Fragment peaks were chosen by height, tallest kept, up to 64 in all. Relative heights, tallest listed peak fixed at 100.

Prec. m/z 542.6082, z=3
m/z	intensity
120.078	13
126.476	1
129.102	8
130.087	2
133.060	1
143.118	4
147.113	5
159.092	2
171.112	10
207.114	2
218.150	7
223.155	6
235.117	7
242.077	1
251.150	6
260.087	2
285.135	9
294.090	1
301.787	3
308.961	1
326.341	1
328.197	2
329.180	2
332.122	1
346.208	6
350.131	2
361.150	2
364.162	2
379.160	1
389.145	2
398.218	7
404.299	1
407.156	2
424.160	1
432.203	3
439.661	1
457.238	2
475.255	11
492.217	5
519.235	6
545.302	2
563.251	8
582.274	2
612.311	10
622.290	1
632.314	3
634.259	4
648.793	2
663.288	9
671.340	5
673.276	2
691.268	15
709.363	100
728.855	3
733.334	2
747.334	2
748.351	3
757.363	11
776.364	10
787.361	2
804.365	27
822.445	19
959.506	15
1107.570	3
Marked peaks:
- y1, 147.113
- y2, 218.150
- y3, 346.208
- y4, 475.255
- y5, 612.311
- y6, 709.363
- y7, 822.445
- y8, 959.506
- b2, 171.112
- b7, 804.365
- y1-18, 129.102
- y1-17, 130.087
- y3-18, 328.197
- y3-17, 329.180
- y4-18, 457.238
- y13-17^2, 748.351
- a2, 143.118
- HI-28 internal, 223.155
- PH internal, 235.117
- GDS-18 internal, 242.077
- HI internal, 251.150
- GDS internal, 260.087
- FH internal, 285.135
- PHE internal, 364.162
- FHI internal, 398.218
- GDSF internal, 407.156
- FFH internal, 432.203
- PHEQ internal, 492.217
- SFFH internal, 519.235
- F immonium, 120.078
Putative peptide: IGDSFFHIPHEQAK
Est. probability: 99%
Modifications: none; Theoretical neutral mass: 1624.7998 Da; Error: +1.8 ppm; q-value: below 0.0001; Residues the ladder does not order: I1-G2, D3-F6

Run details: Taxon: Sordaria macrospora. Recorded for this sample: strain: R19027 (wild type); genotype: wild type; genome: PRJNA391581; material: mycelium; time: 7 days; medium: BMM liquid medium; method: trypsin digestion, pH 8. Proteins were subjected to digestion with trypsin.